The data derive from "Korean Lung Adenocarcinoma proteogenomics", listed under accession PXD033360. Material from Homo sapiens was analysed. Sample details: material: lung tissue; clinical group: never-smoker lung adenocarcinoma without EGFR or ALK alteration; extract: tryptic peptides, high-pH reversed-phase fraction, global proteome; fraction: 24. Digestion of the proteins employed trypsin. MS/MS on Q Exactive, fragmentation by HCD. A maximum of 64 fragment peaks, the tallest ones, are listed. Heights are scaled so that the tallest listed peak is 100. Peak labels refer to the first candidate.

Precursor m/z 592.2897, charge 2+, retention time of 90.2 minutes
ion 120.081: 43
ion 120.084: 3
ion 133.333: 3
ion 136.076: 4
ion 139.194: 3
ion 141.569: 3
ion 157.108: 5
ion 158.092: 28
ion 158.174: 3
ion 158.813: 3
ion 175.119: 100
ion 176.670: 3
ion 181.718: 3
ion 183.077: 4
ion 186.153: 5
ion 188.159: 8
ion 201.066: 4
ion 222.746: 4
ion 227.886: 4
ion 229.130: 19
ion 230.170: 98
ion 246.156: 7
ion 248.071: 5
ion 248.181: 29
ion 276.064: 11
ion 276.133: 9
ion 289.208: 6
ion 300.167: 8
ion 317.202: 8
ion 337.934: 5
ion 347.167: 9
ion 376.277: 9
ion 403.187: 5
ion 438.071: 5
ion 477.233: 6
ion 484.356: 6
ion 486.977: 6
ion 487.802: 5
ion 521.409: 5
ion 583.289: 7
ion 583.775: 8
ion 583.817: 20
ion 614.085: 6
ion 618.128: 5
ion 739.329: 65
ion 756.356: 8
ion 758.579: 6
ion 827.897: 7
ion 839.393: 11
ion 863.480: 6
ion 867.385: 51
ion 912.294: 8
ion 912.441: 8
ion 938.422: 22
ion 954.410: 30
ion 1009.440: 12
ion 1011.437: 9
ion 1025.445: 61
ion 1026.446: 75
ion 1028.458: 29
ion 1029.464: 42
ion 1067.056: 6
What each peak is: 175.119: y1, 230.170: tag ion, 739.329: b4, 867.385: b5, 120.081: F immonium, 158.092: y1-NH3, 938.422: b6, 229.130: y2-NH3, 839.393: a5, 317.202: b1, 583.775: prec-NH3++, 300.167: y3-NH3, 583.289: prec-H2O++, 246.156: y2, 477.233: b2, 289.208: a1, 157.108: y1-H2O
First choice: (tmt)-SC(cam)DFQAAR [98%]
Mods: a TMT 6/10/11-plex tag on the N-terminus and carbamidomethylation on C2
Chemical formula: C46[13C]4H79N14[15N]O16S
Calculated monoisotopic mass: 1182.5654 Da
Bond coverage: 6 of 7
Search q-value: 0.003
From protein: Protein 4.2 (EPB42, P16452)
Species: Homo sapiens
Order not shown by the fragments: D3-F4